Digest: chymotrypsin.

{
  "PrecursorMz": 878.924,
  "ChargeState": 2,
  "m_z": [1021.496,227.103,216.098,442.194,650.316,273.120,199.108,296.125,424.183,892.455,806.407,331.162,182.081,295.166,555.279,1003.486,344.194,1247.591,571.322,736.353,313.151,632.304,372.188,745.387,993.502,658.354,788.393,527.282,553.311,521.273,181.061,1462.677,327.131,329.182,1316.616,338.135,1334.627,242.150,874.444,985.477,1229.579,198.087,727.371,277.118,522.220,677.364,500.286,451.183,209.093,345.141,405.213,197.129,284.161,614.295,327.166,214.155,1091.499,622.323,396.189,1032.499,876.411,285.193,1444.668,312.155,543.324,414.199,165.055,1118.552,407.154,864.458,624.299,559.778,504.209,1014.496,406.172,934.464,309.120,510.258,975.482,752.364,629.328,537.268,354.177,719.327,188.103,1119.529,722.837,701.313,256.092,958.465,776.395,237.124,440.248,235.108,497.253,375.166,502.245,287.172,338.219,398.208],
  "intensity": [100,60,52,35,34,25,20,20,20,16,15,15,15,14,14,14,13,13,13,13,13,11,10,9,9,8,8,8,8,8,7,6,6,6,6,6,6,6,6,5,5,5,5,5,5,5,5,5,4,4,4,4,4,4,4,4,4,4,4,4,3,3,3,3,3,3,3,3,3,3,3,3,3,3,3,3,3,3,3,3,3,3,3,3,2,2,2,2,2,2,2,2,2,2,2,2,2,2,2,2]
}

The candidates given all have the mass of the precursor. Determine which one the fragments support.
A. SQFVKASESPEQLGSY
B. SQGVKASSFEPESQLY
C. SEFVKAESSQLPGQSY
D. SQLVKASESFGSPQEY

Answer: B

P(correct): 0.99
Ions assigned: 182.081 [y1+]; 188.103 [a2+]; 198.087 [b2-H2O+]; 199.108 [int EP-CO]; 209.093 [int EP-H2O]; 214.155 [int QL-CO]; 216.098 [b2+]; 227.103 [int EP]; 235.108 [int SF]; 242.150 [int QL]; 256.092 [b3-NH3+]; 273.120 [b3+]; 277.118 [int FE]; 285.193 [int GVK]; 287.172 [int KAS]; 295.166 [y2+]; 327.131 [int ESQ-H2O]; 329.182 [int SQL]; 344.194 [a4+]; 345.141 [int ESQ]; 354.177 [b4-H2O+]; 372.188 [b4+]; 405.213 [y3-H2O+]; 442.194 [int PESQ]; 451.183 [int SSFE]; 500.286 [b5+]; 502.245 [b10-H2O++]; 510.258 [y4+]; 543.324 [a6+]; 553.311 [b6-H2O+]; 555.279 [int PESQL]; 559.778 [b11++]; 571.322 [b6+]; 624.299 [b12++]; 658.354 [b7+]; 719.327 [y6-NH3+]; 722.837 [b14-H2O++]; 727.371 [b8-H2O+]; 736.353 [y6+]; 745.387 [b8+]; 788.393 [b15++]; 864.458 [a9+]; 874.444 [b9-H2O+]; 892.455 [b9+]; 993.502 [a10+]; 1003.486 [b10-H2O+]; 1021.496 [b10+]; 1118.552 [b11+]; 1229.579 [b12-H2O+]; 1247.591 [b12+]; 1316.616 [b13-H2O+]; 1334.627 [b13+]; 1444.668 [b14-H2O+]; 1462.677 [b14+]